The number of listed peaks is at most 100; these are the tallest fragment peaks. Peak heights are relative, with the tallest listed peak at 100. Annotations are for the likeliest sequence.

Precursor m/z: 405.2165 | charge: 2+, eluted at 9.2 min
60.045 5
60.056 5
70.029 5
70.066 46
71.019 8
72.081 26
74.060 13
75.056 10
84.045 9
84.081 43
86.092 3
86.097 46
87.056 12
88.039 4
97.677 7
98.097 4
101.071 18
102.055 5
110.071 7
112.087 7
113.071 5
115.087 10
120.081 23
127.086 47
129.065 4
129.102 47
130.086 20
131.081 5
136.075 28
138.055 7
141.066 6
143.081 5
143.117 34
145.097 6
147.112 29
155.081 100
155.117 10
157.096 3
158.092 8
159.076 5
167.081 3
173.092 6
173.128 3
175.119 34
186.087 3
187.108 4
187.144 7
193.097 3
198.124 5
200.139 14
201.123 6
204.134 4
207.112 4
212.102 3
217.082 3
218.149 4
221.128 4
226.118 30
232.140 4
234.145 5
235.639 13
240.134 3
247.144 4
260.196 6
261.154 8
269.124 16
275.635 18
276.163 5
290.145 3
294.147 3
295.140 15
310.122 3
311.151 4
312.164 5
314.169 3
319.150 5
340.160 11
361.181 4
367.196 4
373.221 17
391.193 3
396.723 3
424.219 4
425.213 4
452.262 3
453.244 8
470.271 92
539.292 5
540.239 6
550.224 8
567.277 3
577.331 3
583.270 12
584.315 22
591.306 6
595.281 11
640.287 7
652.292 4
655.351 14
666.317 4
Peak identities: 175.119 (y1 +R) | 276.163 (y2 +T) | 373.221 (y3 +P) | 470.271 (y4 +P) | 235.639 (y4 2+) | 584.315 (y5 +N) | 655.351 (y6 +A) | 155.081 (b2 +[Delta:H(2)C(2)]-AG) | 226.118 (b3 +A) | 340.160 (b4 +N) | 158.092 (y1-NH3) | 452.262 (y4-H2O) | 453.244 (y4-NH3) | 127.086 (a2) | 198.124 (a3) | 312.164 (a4) | 70.066 (immonium P) | 74.060 (immonium T) | 87.056 (immonium N) | 112.087 (immonium R-NH3)
Top candidate: [Delta:H(2)C(2)]-AGANPPTR (85%)
Modified residues: an acetaldehyde adduct on the N-terminus | Bond coverage: 6 of 7 | Precursor neutral mass: 808.418 Da

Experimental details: Protease: trypsin. Fragmentation: HCD; instrument: Q Exactive Plus.